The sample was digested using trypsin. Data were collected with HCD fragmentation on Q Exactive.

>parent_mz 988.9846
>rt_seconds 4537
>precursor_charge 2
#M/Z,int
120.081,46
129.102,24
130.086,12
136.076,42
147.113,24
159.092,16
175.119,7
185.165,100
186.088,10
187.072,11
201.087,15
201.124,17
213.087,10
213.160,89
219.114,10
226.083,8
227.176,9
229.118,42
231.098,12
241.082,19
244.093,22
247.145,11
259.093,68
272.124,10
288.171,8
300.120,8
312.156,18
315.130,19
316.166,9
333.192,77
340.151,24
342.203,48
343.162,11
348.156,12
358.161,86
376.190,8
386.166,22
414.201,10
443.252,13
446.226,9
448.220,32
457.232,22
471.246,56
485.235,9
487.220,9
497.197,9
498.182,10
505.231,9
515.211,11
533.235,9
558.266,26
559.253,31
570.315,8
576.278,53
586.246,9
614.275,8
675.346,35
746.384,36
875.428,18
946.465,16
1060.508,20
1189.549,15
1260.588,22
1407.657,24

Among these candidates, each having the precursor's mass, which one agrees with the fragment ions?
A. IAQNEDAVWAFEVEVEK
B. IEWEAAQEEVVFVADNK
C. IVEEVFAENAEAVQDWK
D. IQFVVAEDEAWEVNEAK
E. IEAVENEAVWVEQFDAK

C, that is, IVEEVFAENAEAVQDWK.

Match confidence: 99%
Peak annotations:
147.113,y1
333.192,y2
448.220,y3
576.278,y4
675.346,y5
746.384,y6
875.428,y7
946.465,y8
1060.508,y9
1189.549,y10
1260.588,y11
1407.657,y12
213.160,b2
342.203,b3
471.246,b4
570.315,b5
129.102,y1-H2O
130.086,y1-NH3
316.166,y2-NH3
558.266,y4-H2O
559.253,y4-NH3
185.165,a2
443.252,a4
186.088,internal NA
201.087,internal AE
201.124,internal VE-CO
219.114,internal FA
226.083,internal EN-H2O
229.118,internal VE
231.098,internal EE-CO
241.082,internal EE-H2O
244.093,internal EN
247.145,internal VF
259.093,internal EE
272.124,internal AEA
315.130,internal AEN
340.151,internal VEE-H2O
343.162,internal VQD
348.156,internal FAE
358.161,internal VEE
376.190,internal EVF
386.166,internal AENA
414.201,internal AVQD
457.232,internal VEEV
505.231,internal EEVF
120.081,imm F
159.092,imm W